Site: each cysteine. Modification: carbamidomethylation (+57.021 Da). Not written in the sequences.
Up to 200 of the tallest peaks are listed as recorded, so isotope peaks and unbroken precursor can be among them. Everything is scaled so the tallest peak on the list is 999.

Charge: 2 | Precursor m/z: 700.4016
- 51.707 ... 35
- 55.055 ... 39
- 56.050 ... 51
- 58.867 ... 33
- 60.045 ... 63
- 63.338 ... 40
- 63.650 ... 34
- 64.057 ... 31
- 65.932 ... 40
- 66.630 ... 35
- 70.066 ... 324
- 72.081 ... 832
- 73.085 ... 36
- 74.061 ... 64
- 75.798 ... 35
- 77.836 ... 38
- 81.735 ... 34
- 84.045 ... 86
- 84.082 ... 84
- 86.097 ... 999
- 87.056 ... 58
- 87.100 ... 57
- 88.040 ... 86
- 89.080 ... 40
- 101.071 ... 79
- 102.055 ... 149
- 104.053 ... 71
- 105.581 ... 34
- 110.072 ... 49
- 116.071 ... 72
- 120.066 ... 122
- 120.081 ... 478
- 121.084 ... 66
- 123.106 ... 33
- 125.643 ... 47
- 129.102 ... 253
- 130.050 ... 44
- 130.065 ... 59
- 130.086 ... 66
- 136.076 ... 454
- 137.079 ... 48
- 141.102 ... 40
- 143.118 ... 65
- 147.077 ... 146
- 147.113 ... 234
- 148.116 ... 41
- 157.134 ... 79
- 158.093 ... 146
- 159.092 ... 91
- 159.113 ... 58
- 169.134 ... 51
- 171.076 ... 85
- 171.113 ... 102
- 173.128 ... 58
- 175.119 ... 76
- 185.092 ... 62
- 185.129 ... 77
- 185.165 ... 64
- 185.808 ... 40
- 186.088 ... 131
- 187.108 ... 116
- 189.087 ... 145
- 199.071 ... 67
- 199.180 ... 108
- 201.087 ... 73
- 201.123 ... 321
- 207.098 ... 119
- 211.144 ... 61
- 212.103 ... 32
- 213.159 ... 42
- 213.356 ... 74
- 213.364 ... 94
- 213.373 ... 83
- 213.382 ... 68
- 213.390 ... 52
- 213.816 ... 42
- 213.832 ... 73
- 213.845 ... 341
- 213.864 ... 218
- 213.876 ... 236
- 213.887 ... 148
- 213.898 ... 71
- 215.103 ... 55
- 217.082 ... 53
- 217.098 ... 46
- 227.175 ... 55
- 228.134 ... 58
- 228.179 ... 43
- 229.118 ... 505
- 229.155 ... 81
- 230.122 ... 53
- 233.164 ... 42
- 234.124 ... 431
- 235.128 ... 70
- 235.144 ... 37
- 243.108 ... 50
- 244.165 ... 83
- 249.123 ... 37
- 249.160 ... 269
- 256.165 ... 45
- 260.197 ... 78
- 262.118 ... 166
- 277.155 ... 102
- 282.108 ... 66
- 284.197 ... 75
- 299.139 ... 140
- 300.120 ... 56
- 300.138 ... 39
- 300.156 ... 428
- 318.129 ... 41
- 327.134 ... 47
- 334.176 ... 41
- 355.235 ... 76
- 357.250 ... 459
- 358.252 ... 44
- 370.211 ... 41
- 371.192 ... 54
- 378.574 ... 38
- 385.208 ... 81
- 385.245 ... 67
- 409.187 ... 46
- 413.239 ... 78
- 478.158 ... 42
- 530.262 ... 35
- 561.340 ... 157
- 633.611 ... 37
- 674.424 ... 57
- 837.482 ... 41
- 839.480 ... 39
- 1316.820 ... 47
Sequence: VEALANQLGFPLK
Probability correct: 99%
Lower-ranked matches: none found
Monoisotopic mass: 1398.7871 Da
Mass error: +1.1 ppm
Intensity explained: 44%
Cleavages seen: 8 of 12
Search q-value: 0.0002
From protein: CAAX prenyl protease (CNAG_01378, J9VMT5)
Protein's organism: Cryptococcus neoformans
Precursor neutral mass: 1398.789 Da
Stretches of unproven order: V1-E2, A5-Q7, G9-F10
Peak identities:
y_1 +K: 147.113
y_2 +L: 260.197
y_3 +P: 357.250
y_5 +GF: 561.340
y_6 +L: 674.424
b_2 +VE: 229.118
b_3 +A: 300.156
b_4 +L: 413.239
y_1-H2O: 129.102
y_1-NH3: 130.086
a_2: 201.123
a_4: 385.245
int ALA: 256.165
int ALAN: 370.211
int EALA: 385.208
P immonium: 70.066
V immonium: 72.081
E-H2O immonium: 84.045
K-NH3 immonium: 84.082
L/I immonium: 86.097
N immonium: 87.056
Q immonium: 101.071
E immonium: 102.055
F immonium: 120.081
V immonium iso1: 73.085
L/I immonium iso1: 87.100
F immonium iso1: 121.084
y_1 iso1: 148.116
b_2 iso1: 230.122
y_3 iso1: 358.252

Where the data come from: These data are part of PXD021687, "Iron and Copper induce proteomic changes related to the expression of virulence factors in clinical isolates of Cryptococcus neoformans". The sample was sourced from Cryptococcus neoformans VNI. The sample: strain: clinical isolate 2807 (VNI); material: cytoplasmic protein extract of yeast cells; medium: minimal medium. Digest: trypsin. Instrument used: Q Exactive HF.